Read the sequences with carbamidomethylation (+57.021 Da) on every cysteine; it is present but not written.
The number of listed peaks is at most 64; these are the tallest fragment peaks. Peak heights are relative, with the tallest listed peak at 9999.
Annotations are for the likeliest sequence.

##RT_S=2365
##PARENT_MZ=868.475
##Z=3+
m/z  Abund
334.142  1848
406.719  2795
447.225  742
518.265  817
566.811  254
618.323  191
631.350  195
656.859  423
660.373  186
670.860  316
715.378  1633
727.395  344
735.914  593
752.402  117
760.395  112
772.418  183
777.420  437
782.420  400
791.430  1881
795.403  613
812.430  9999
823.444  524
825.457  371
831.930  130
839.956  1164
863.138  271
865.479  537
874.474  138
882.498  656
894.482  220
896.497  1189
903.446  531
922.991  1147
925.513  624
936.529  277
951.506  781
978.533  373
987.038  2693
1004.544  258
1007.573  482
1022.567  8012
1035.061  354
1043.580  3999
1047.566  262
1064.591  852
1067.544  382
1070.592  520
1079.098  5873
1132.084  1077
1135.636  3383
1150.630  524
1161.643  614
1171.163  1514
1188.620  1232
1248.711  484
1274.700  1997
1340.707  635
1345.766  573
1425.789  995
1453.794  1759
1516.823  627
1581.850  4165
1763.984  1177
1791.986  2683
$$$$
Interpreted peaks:
ion	m/z
y6	618.323
y7 +P	715.378
y8 +P	812.430
y8++	406.719
y9 +L	925.513
y10 +P	1022.567
y11 +Q	1150.630
y15++	865.479
y16++ +D	922.991
y17++ +K	987.038
y18++ +L	1043.580
y19++ +A	1079.098
y20++ +L	1135.636
y21++ +A	1171.163
b3 +DFA	334.142
b4 +L	447.225
b5 +A	518.265
b6 +L	631.350
b8 +KD	874.474
b11 +RFY	1340.707
b11++	670.860
b12 +L	1453.794
b12++	727.395
b13 +Q	1581.850
b13++	791.430
b14++ +P	839.956
b15 +L	1791.986
b15++	896.497
y8-NH3	795.403
y11-H2O++	566.811
y17-NH3++	978.533
y19-NH3++	1070.592
b13-H2O++	782.420
b18-H2O++	1035.061
a12	1425.789
a15	1763.984
Rank 1: DFALALKDRFYLQPLPPTEAAAR (prob. 99%)
PTMs: none
Chemical formula: C121H187N31O33
Cleavages seen: 14 of 22
Neutral mass: 2602.403 Da

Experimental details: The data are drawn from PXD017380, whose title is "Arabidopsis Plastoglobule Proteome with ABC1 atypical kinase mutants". Organism: Arabidopsis thaliana. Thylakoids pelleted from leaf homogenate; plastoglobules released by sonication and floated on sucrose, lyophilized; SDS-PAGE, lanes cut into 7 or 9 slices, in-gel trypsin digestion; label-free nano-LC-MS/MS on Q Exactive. Sample details: strain: Col-0; time: 2.5 weeks growth; medium: soil, 16 hour photoperiod. Digestion of the proteins employed trypsin. MS used: Q Exactive.